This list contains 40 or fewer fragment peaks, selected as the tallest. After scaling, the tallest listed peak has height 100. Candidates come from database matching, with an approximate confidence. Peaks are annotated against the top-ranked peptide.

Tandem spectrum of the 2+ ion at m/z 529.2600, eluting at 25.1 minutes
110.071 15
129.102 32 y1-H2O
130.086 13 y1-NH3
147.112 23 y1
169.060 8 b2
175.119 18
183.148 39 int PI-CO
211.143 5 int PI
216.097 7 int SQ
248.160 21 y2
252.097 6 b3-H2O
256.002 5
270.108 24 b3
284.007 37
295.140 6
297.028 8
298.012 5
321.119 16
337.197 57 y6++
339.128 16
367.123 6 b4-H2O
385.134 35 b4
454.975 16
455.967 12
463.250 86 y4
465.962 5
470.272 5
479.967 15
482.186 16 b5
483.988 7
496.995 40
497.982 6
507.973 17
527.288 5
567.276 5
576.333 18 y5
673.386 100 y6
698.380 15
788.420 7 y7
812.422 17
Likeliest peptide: (-17.03)-QGTDPISQTK, high
PTMs: cyclisation to pyroglutamate on the N-terminus
Formula: C44H72N12O18
Explained intensity: 63%
Protein: Kinesin light chain 4 (KLC4, Q9NSK0)
Order taken from the database: Q1-G2, S7-Q8

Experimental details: Sample from Homo sapiens. Proteolytic enzyme: trypsin. Fragmentation by HCD.